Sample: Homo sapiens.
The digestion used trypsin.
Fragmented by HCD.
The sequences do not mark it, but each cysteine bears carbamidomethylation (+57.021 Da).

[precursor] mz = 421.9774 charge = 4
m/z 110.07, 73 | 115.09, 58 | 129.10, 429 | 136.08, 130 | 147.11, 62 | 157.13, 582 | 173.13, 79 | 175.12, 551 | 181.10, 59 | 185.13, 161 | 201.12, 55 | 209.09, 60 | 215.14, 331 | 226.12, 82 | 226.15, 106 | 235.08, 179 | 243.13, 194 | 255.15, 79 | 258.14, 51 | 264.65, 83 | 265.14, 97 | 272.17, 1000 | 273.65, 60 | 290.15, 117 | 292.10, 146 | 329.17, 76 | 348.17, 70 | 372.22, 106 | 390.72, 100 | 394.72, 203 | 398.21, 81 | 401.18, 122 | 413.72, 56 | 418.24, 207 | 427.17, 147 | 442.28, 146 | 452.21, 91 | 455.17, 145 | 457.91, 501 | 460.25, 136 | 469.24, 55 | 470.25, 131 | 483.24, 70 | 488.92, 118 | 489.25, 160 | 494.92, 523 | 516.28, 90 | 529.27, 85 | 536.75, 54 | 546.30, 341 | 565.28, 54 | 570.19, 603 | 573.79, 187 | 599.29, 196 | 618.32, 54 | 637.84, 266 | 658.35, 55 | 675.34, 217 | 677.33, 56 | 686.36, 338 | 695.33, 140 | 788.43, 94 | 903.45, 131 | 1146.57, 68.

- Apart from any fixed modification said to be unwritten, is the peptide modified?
  No.

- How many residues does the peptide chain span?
  Its length is 14 residues.

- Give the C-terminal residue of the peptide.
  R (arginine).

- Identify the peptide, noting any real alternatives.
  {"ALEPKDKDLEQKDR": "99%"}

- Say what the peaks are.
  157.13 → a2
175.12 → y1
185.13 → b2
215.14 → internal LE-CO
226.15 → internal PK
243.13 → internal LE
264.65 → y4-H2O++
265.14 → y4-NH3++
273.65 → y4++
290.15 → y2
329.17 → y5-H2O++
372.22 → internal KDK
394.72 → y6++
418.24 → y3
457.91 → y11+++
516.28 → y8++
529.27 → y4-NH3
546.30 → y4
565.28 → y9-NH3++
573.79 → y9++
637.84 → y10++
675.34 → y5
686.36 → y11++
788.43 → y6
903.45 → y7
1146.57 → y9

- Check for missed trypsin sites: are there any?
  3, C-terminal to K5, K7 and K12.

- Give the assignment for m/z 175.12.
  The peak at m/z 175.12 is assigned to y1, which represents the last residue (R), charge 1+.

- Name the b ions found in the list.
  b2.